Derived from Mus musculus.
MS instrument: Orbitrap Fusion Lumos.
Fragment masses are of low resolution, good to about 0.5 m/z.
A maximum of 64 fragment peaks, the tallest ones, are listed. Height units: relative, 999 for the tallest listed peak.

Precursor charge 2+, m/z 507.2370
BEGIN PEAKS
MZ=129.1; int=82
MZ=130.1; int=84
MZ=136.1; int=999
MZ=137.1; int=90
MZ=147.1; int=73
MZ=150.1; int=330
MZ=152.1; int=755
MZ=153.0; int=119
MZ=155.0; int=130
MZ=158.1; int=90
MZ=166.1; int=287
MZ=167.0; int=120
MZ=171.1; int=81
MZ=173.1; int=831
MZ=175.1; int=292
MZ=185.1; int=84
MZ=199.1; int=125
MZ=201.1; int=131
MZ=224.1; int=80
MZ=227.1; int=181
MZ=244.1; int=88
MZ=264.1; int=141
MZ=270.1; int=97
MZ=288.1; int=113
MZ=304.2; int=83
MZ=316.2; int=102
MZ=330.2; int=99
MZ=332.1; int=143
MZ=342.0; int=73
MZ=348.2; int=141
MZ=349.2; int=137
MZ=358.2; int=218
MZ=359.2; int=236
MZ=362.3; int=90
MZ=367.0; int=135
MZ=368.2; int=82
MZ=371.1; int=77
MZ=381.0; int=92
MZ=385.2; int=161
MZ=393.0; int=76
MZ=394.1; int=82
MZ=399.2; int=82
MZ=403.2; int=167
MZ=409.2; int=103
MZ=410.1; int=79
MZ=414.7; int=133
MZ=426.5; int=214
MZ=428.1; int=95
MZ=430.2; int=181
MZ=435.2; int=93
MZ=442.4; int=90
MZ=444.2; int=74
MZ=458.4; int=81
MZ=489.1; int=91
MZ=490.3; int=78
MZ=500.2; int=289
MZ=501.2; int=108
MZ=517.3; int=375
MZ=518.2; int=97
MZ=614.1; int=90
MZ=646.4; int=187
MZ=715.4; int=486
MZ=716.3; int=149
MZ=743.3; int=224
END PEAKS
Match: SLS(ph)ESAALR [almost certain, 98%]
PTMs: phosphorylation on S3
Calculated monoisotopic mass: 1012.4590 Da
Matched intensity: 34%
Bonds covered: 7 of 8
Protein's organism: Mus musculus
Observed mass: 1012.459 Da
Explained peaks:
- 173.1: a2
- 175.1: y1
- 201.1: b2
- 270.1: b3-H3PO4
- 288.1: y2
- 359.2: y3
- 399.2: b4-H3PO4
- 430.2: y4
- 458.4: precursor-H3PO4++
- 500.2: y5-NH3
- 501.2: y5-NH3 iso1
- 517.3: y5
- 518.2: y5 iso1
- 646.4: y6
- 715.4: y7-H3PO4
- 716.3: y7-H3PO4 iso1